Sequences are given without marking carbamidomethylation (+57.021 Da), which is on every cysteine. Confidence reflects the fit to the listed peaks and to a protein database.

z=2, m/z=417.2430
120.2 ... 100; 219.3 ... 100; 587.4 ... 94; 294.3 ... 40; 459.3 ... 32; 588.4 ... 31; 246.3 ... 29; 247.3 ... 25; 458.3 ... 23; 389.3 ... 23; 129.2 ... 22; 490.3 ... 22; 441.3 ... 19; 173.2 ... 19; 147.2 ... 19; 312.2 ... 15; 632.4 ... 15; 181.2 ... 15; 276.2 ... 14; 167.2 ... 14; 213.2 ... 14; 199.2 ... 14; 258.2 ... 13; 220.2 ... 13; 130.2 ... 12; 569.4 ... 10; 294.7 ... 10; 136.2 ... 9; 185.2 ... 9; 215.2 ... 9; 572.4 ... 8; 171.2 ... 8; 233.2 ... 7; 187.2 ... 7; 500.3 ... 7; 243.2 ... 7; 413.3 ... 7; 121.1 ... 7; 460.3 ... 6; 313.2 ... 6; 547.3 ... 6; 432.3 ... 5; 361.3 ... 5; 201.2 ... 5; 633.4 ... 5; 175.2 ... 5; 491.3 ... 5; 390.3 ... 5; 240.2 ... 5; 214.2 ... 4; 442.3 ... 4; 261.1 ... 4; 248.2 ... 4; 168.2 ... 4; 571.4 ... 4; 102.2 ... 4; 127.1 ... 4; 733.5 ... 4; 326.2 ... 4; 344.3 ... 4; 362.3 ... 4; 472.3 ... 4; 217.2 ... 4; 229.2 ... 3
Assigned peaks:
129.2 → y1-H2O
147.2 → y1
219.3 → a2
229.2 → b2-H2O
258.2 → y2-H2O
276.2 → y2
294.3 → y5++
326.2 → b3-H2O
344.3 → b3
389.3 → y3
390.3 → y3 isotope
472.3 → y4-H2O
490.3 → y4
491.3 → y4 isotope
569.4 → y5-H2O
587.4 → y5
588.4 → y5 isotope
Best hit: FVPTLEK (99%)
Modifications: none | Backbone bonds with an ion: 5 of 6 | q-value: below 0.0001 | Protein: Peptidyl-prolyl cis-trans isomerase (Nmar_1730, A9A2U9) | Observed mass: 832.471 Da | Stretches of unproven order: F1-V2

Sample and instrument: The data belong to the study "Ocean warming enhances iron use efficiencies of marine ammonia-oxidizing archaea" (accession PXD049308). The sample was sourced from Nitrosopumilus maritimus SCM1. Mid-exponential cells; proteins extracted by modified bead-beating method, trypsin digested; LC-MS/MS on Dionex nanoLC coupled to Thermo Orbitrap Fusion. Recorded for this sample: strain: SCM1; material: whole cells; medium: trace metal clean medium with 1 mM ammonia. Proteolytic enzyme: trypsin. Acquired on Orbitrap Fusion. Fragments were measured at unit resolution, so match them within 0.5 m/z.